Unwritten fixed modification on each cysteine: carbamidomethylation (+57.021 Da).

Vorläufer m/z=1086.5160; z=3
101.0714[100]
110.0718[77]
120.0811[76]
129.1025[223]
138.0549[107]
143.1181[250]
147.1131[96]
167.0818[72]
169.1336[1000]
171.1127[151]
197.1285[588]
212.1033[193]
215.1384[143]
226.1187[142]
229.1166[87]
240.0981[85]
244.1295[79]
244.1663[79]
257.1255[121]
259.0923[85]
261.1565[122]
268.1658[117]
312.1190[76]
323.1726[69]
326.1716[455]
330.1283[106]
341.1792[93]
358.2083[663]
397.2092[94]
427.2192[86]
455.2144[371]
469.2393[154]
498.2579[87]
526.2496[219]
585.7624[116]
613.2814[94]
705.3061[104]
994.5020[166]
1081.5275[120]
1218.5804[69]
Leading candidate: AVPVEEASGQQQVAVETSNDHSPYTFQPNK, probability 90%
Formula: C140H213N39O51 | Calculated mass: 3256.5273 Da | Mass error: -0.3 ppm | Source protein: RNA-binding motif, single-stranded-interacting protein 1 (RBMS1, P29558) | Precursor neutral mass: 3256.526 Da | Residues whose order the peaks leave open: A1-V2, V4-D20, P23-Q27
Annotated peaks:
101.0714	Q immonium
110.0718	H immonium
120.0811	F immonium
129.1025	y1-H2O
143.1181	a2
147.1131	y1
171.1127	b2
244.1295	y2-NH3
261.1565	y2
268.1658	b3
312.1190	internal EEA-H2O
326.1716	internal PVE
330.1283	internal EEA
341.1792	y3-NH3
358.2083	y3
455.2144	internal PVEE
469.2393	y4-NH3
526.2496	internal PVEEA
613.2814	internal PVEEAS
994.5020	y8
1081.5275	y9
1218.5804	y10

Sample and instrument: The sample was taken from Homo sapiens. Sample conditions: material: primary macrophages; treatment: uninfected; time: 6 h; extract: phosphopeptide enrichment (iron affinity); method: Q Exactive positive DDA top10 HCD, 110 min gradient. MS2 fragmentation method: HCD.